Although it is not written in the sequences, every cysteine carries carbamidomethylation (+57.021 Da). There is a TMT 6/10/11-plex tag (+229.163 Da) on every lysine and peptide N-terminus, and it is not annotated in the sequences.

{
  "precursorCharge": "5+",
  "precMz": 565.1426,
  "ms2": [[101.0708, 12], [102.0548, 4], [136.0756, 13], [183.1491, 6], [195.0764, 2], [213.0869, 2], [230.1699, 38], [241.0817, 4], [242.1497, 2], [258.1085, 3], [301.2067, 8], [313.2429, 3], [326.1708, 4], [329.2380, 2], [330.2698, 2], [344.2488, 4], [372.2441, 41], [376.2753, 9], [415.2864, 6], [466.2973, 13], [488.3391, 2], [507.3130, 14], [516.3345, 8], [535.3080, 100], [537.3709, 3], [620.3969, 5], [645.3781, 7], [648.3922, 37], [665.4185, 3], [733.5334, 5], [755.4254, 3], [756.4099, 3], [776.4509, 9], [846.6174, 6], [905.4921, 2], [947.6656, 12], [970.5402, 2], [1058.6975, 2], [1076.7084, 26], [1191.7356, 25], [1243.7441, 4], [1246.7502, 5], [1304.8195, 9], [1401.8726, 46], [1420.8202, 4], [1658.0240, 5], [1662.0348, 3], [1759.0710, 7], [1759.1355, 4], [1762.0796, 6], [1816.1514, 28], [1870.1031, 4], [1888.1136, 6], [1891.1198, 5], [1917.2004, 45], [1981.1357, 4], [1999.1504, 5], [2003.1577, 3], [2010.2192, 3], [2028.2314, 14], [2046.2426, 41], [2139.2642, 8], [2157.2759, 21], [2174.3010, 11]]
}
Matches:
- AAYLQETGKPLDETLKK 0.99
Molecular formula: C117[13C]16H221N25[15N]4O36
Calculated monoisotopic mass: 2820.6772 Da
Mass error: -0.2 ppm
Share of listed intensity explained: 84%
Cleavages seen: 16 of 16
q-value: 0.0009
Source protein: Annexin A1 (ANXA1, P04083)
Residues: 82-98
Protein's organism: Homo sapiens
Precursor neutral mass: 2820.677 Da
Order not shown by the fragments: none
Annotation:
376.2753  y1+ +K
733.5334  y2+ +K
846.6174  y3+ +L
947.6656  y4+ +T
1076.7084  y5+ +E
1191.7356  y6+ +D
1304.8195  y7+ +L
1401.8726  y8+ +P
1759.1355  y9+ +K
1816.1514  y10+ +G
1917.2004  y11+ +T
2046.2426  y12+ +E
2174.3010  y13+ +Q
301.2067  b1+ +A
372.2441  b2+ +A
535.3080  b3+ +Y
648.3922  b4+ +L
776.4509  b5+ +Q
905.4921  b6+ +E
1420.8202  b9+ +TGK
1058.6975  y5-H2O+
2028.2314  y12-H2O+
2157.2759  y13-NH3+
344.2488  a2+
507.3130  a3+
620.3969  a4+
242.1497  internal LQ
258.1085  internal QE
326.1708  internal PLD
415.2864  internal GK
516.3345  internal TGK
645.3781  internal ETGK
101.0708  imm(Q)
102.0548  imm(E)
136.0756  imm(Y)
230.1699  whole tag

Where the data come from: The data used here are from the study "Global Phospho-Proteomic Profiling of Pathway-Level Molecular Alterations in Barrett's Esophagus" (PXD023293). Sample organism: Homo sapiens. Sample details: material: esophageal biopsy; multiplexed: Barrett's esophagus, paired adjacent normal and non-Barrett's control biopsies. Proteolytic enzyme: trypsin. Instrument of acquisition: Q Exactive HF-X. Multiply charged fragments may be listed at their singly charged m/z, since the data were charge-deconvoluted.